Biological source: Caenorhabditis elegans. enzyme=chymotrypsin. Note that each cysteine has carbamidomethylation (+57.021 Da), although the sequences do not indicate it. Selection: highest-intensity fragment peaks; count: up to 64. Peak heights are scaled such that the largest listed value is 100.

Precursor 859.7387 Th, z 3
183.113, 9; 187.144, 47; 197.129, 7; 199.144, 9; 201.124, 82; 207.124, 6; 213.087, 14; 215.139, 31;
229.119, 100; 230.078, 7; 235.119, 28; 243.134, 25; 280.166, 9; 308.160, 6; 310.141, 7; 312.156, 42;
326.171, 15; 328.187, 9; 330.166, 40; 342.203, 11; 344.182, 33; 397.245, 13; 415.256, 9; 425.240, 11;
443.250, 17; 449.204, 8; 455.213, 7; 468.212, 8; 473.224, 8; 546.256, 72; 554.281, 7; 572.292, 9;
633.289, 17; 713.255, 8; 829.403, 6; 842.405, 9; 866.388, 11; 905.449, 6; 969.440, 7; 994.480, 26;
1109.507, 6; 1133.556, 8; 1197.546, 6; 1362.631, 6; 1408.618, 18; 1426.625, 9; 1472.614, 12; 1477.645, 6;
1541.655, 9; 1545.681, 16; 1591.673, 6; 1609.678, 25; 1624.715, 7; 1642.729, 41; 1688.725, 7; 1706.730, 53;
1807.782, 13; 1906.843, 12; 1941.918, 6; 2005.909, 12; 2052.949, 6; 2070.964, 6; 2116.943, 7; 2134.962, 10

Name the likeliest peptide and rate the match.
#1 VETLEVVTPHSEM[+15.9949]DKKVENDDF	confident

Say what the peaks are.
187.144 is TL-CO internal; 197.129 is TL-H2O internal; 199.144 is VV internal; 201.124 is a2; 207.124 is PH-CO internal; 215.139 is TL internal; 229.119 is b2; 230.078 is ND internal; 235.119 is PH internal; 243.134 is LE internal; 312.156 is b3-H2O; 326.171 is ETL-H2O internal; 328.187 is EVV internal; 330.166 is b3; 342.203 is LEV internal; 344.182 is ETL internal; 397.245 is VVTP internal; 415.256 is a4; 425.240 is b4-H2O; 443.250 is b4; 473.224 is ETLE internal; 546.256 is y9-H2O++; 554.281 is b5-H2O; 572.292 is b5; 713.255 is PHSEM[+15.9949]D internal; 866.388 is y7; 994.480 is y8; 1109.507 is y9; 1197.546 is b21-H2O++; 1408.618 is y12-CH4SO; 1472.614 is y12; 1545.681 is y13-CH4SO; 1591.673 is y13-H2O; 1609.678 is y13; 1642.729 is y14-CH4SO; 1688.725 is y14-H2O; 1706.730 is y14; 1807.782 is y15; 1906.843 is y16; 1941.918 is y17-CH4SO; 2005.909 is y17; 2070.964 is y18-CH4SO; 2116.943 is y18-H2O; 2134.962 is y18

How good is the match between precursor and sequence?
By calculation the m/z is 859.7390, which means an error of -0.4 ppm.